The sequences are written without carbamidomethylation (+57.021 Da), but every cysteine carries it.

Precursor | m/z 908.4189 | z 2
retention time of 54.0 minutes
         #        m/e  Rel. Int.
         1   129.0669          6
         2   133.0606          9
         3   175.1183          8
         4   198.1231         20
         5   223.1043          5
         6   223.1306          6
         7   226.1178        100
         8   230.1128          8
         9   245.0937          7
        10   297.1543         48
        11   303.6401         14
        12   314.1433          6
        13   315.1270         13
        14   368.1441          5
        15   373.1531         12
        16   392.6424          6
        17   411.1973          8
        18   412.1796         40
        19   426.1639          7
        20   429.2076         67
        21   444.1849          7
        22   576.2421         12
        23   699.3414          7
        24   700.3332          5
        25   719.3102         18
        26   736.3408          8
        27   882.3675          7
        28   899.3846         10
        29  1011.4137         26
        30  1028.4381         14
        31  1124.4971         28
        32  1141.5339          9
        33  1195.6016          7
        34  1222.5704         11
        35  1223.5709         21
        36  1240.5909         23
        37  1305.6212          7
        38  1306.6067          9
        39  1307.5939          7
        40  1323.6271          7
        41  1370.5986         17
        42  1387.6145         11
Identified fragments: {"133.06": "y1", "429.21": "y4", "576.24": "y5", "315.13": "b3", "736.34": "b7", "899.38": "b8", "1028.44": "b9", "1141.53": "b10", "1240.59": "b11", "1387.61": "b12", "314.14": "y3-H2O", "411.20": "y4-H2O", "412.18": "y4-NH3", "426.16": "b4-NH3", "719.31": "b7-NH3", "882.37": "b8-NH3", "1011.41": "b9-NH3", "1124.50": "b10-NH3", "1222.57": "b11-H2O", "1223.57": "b11-NH3", "1323.63": "b12-CH4SO", "1370.60": "b12-NH3", "230.11": "a2", "198.12": "int(PQ-CO)", "226.12": "int(PQ)", "245.09": "int(M[Oxidation]P)", "297.15": "int(PQA)", "373.15": "int(M[Oxidation]PQ)"}
Peptide matches:
#1 QEGQVGHYELVM[Oxidation]PQAN [0.99]
Modifications: oxidation on M12
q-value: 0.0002
From protein: NF-kappa-B-repressing factor (NKRF, O15226)
Protein positions: 675-690
Residues whose order the peaks leave open: Q1-G3, Q4-H7, P13-A15

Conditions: Species listed for the study: Caenorhabditis elegans and Homo sapiens. Protein digestion was performed with trypsin. Spectra from Q Exactive HF, fragmentation method HCD.